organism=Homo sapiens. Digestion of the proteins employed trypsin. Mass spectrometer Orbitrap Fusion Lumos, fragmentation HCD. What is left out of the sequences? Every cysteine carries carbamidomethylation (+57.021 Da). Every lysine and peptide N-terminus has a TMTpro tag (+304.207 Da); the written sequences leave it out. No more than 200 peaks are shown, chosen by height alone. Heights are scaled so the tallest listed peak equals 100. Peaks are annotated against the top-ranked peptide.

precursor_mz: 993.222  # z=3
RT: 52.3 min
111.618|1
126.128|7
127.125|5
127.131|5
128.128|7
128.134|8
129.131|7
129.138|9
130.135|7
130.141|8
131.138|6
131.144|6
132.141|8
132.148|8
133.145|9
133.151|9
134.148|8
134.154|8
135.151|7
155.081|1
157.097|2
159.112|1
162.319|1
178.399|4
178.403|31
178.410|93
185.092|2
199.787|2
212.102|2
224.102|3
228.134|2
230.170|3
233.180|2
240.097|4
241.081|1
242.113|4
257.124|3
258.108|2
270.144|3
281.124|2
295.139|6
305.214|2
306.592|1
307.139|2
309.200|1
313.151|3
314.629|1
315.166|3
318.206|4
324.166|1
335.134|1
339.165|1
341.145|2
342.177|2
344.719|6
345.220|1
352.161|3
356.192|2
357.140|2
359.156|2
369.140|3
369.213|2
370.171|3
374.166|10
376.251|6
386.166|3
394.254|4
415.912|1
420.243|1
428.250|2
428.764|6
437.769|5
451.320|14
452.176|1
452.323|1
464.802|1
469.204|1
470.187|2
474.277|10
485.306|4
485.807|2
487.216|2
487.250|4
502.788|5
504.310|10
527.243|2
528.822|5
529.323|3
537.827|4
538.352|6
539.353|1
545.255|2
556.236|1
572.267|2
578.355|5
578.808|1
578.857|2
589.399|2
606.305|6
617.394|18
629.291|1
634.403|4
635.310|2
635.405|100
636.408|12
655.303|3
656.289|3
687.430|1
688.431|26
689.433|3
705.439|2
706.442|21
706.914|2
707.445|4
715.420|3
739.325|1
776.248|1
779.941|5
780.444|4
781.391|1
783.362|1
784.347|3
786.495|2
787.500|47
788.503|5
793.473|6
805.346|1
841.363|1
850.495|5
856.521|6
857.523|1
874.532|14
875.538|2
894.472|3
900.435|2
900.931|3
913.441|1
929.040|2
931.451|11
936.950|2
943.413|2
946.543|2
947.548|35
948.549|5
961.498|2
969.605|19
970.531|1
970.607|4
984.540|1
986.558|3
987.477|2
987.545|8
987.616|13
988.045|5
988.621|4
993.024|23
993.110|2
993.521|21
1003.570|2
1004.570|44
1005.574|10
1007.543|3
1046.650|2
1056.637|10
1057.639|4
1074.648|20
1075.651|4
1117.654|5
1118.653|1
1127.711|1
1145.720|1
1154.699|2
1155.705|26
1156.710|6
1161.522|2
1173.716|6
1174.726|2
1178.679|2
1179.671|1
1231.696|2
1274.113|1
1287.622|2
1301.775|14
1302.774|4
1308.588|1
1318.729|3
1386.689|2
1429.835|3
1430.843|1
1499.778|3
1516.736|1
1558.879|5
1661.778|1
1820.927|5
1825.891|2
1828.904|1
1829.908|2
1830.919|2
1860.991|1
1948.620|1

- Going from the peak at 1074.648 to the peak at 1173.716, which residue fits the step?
  The peaks are 99.068 apart, matching valine (V) with residue mass 99.068.

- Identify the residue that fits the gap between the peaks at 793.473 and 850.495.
  For a gap of 57.022, the match is glycine (G), with residue mass 57.021.

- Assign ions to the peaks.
  635.405 -> y3 | 787.500 -> b5 | 1004.570 -> y8 | 947.548 -> y7 | 688.431 -> b4 | 1155.705 -> b9-H2O | 706.442 -> y4 | 1074.648 -> b8 | 969.605 -> b7-H2O | 617.394 -> b3 | 451.320 -> y1 | 874.532 -> b6 | 1301.775 -> b10 | 987.616 -> b7 | 636.408 -> y3+i | 1005.574 -> y8+i | 474.277 -> y7(2+) | 1056.637 -> b8-H2O | 504.310 -> b2 | 133.145 -> reporter ion | 133.151 -> reporter ion | 129.138 -> reporter ion | 134.154 -> reporter ion | 128.134 -> reporter ion | 134.148 -> reporter ion | 987.545 -> p-NH3(3+) | 130.141 -> reporter ion | 132.141 -> reporter ion | 132.148 -> reporter ion | 128.128 -> reporter ion | 129.131 -> reporter ion | 135.151 -> reporter ion | 130.135 -> reporter ion | 126.128 -> reporter ion | 131.144 -> reporter ion | 856.521 -> b6-H2O | 793.473 -> y5 | 344.719 -> y4-H2O(2+) | 131.138 -> reporter ion | 376.251 -> b1 | 538.352 -> y2 | 1156.710 -> b9-H2O+i | 1173.716 -> b9 | 948.549 -> y7+i | 127.125 -> reporter ion | 502.788 -> y8(2+) | 788.503 -> b5+i | 850.495 -> y6 | 127.131 -> reporter ion | 1558.879 -> b12 | 1117.654 -> y9 | 242.113 -> int PGS | 970.607 -> b7-H2O+i | 1302.774 -> b10+i | 707.445 -> y4+i | 1075.651 -> b8+i | 988.621 -> b7+i | 1057.639 -> b8-H2O+i | 240.097 -> int QE-H2O | 318.206 -> y3(2+) | 689.433 -> b4+i | 986.558 -> y8-H2O | 257.124 -> int QQ | 1429.835 -> b11 | 224.102 -> int PGS-H2O | 1318.729 -> y11 | 313.151 -> int PGSA | 315.166 -> int SVQ | 386.166 -> int QQE | 305.214 -> whole tag | 875.538 -> b6+i | 356.192 -> int VQQ | 185.092 -> int PS | 212.102 -> int GPG | 341.145 -> int QET-H2O | 1174.726 -> b9+i | 359.156 -> int QET | 589.399 -> a3 | 487.216 -> int QQET | 157.097 -> int PS-CO | 258.108 -> int QE | 428.250 -> int LSVQ | 1046.650 -> a8 | 228.134 -> int VQ | 1231.696 -> y10 | 1860.991 -> b15 | 1145.720 -> a9 | 857.523 -> b6-H2O+i | 155.081 -> int GP | 1118.653 -> y9+i | 309.200 -> y3-H2O(2+) | 452.323 -> y1+i | 1430.843 -> b11+i | 539.353 -> y2+i | 345.220 -> y4-H2O(2+)+i

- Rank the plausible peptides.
  1. AQLAVSLSVQQETSNLGPGSAPSK: 99%